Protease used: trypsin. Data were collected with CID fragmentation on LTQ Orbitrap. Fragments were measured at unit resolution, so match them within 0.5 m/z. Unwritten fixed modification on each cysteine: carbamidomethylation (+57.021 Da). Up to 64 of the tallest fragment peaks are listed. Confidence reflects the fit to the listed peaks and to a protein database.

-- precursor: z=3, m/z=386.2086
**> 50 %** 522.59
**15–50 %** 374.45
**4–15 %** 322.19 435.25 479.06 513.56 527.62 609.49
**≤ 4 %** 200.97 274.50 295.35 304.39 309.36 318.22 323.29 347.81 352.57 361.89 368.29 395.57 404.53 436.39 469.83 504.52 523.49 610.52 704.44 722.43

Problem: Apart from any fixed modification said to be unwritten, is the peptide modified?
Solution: No, none to report.

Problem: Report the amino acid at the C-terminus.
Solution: Arginine (R).

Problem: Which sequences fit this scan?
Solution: DRSYLSIFR [98%]

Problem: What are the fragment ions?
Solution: 304.39 = y(2)-H2O, 322.19 = y(2), 361.89 = b(6)++, 435.25 = y(3), 436.39 = y(3) isotope, 522.59 = y(4) or b(4), 722.43 = b(6)